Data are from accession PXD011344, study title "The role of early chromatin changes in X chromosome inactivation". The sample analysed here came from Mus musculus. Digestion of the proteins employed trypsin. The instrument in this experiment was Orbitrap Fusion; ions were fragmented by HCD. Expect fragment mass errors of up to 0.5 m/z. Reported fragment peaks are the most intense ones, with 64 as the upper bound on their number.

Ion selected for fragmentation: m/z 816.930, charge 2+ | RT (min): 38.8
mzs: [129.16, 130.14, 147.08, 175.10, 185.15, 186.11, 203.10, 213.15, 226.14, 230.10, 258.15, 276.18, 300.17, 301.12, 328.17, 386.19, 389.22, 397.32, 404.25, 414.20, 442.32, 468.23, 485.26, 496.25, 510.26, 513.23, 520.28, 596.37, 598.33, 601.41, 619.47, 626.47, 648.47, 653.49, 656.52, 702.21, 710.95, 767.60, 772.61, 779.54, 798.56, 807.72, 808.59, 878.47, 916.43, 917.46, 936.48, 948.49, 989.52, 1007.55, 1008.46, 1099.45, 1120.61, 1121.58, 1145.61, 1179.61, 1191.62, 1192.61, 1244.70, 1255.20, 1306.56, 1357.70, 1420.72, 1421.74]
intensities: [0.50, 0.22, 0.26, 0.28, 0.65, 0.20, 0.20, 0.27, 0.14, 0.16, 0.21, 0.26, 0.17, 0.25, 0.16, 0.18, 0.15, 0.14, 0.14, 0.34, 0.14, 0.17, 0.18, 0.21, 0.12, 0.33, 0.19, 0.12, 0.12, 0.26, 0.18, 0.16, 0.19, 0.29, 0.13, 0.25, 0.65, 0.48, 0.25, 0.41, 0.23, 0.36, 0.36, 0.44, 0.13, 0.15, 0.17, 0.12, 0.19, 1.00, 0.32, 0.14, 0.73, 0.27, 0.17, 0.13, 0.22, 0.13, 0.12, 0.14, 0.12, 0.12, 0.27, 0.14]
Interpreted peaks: 147.08 y1, 276.18 y2, 389.22 y3, 520.28 y4, 648.47 y5, 878.47 y7, 1007.55 y8, 1120.61 y9, 1191.62 y10, 596.37 y10²⁺, 653.49 y11²⁺, 1420.72 y12, 710.95 y12²⁺, 767.60 y13²⁺, 213.15 b2, 328.17 b3, 442.32 b4, 513.23 b5, 626.47 b6, 1244.70 b11, 1357.70 b12, 129.16 y1-H2O, 258.15 y2-H2O, 989.52 y8-H2O, 496.25 b5-NH3, 185.15 a2, 300.17 a3, 414.20 a4, 485.26 a5, 598.33 a6, 807.72 parent-H2O²⁺, 1008.46 y8 iso1, 1121.58 y9 iso1, 1192.61 y10 iso1, 1421.74 y12 iso1
Best candidate: VLDNAIETEKMIEK, very high, 99%
Elemental formula: C70H121N17O25S
Calculated mass: 1631.8440 Da
Protein match: Spectrin beta chain, non-erythrocytic 1 (Sptbn1, Q62261)
Organism: Mus musculus
Order not shown by the fragments: T8-E9